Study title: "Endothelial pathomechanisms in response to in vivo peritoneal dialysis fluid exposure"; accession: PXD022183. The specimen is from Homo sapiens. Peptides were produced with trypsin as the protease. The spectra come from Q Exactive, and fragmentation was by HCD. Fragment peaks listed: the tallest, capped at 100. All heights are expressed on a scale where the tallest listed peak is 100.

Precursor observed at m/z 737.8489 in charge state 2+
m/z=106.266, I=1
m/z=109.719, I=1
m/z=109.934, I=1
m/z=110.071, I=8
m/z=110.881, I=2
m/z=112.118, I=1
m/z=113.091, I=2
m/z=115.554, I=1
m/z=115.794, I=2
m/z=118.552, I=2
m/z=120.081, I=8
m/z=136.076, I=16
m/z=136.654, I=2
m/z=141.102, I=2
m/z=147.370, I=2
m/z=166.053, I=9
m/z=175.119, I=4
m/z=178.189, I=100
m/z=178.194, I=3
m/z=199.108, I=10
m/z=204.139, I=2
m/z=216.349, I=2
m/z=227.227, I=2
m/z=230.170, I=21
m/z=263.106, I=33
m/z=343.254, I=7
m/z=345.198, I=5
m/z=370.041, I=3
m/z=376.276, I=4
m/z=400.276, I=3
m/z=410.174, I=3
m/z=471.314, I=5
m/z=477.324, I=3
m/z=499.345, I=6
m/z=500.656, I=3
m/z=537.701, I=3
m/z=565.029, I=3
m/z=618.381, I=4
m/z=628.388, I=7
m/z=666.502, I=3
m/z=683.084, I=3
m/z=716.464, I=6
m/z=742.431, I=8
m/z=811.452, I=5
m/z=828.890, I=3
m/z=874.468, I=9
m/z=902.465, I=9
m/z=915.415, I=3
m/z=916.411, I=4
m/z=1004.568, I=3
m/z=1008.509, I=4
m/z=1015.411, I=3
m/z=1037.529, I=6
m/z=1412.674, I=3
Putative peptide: (tmt)-LGVENC(cam)YFPM(ox)
Chance of being right: 0.95
Elemental formula: C63[13C]4H100N13[15N]O19S2; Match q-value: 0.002; Protein: Bifunctional glutamate/proline--tRNA ligase (EPRS1, P07814); Protein positions: 1071-1080; Precursor neutral mass: 1473.683 Da
Explained peaks:
166.053,y1
263.106,y2
410.174,y3
343.254,b1
400.276,b2
499.345,b3
628.388,b4
742.431,b5
902.465,b6
199.108,y2-CH4SO
874.468,a6
120.081,immonium F
136.076,immonium Y
230.170,whole tag